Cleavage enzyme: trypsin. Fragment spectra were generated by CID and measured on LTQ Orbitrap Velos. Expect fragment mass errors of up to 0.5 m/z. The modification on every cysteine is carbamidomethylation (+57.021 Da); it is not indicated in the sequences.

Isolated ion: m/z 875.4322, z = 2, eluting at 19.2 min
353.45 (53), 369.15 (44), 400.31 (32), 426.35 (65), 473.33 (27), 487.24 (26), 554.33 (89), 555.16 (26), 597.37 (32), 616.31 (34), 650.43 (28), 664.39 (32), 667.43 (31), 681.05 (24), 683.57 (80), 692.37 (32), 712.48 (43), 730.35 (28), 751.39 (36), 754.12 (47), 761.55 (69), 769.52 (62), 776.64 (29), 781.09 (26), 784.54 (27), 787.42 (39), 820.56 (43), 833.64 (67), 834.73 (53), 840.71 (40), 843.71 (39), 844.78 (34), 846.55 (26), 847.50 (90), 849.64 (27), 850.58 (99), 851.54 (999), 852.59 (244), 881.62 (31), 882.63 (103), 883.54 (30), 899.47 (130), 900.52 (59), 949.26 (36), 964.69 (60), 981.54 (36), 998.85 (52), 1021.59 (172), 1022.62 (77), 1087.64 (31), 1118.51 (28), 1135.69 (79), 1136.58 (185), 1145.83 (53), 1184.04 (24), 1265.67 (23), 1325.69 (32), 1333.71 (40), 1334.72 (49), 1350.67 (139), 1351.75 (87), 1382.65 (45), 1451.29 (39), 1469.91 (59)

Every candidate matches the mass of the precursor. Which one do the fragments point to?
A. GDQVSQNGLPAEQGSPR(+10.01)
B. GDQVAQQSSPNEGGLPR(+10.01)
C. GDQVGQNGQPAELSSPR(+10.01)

(A)
Tally of matched b and y ions: 14 for A, 5 for B and 6 for C.

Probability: 0.99
Peaks accounted for:
369.15  y3
426.35  y4
554.33  y5
683.57  y6
851.54  y8
964.69  y9
1021.59  y10
1135.69  y11
1350.67  y13
400.31  b4
487.24  b5
899.47  b9
833.64  y8-H2O
1333.71  y13-NH3
597.37  b6-H2O
712.48  b7-NH3
769.52  b8-NH3
881.62  b9-H2O
882.63  b9-NH3
555.16  y5 M+1
852.59  y8 M+1
883.54  b9-NH3 M+1
900.52  b9 M+1
1022.62  y10 M+1
1351.75  y13 M+1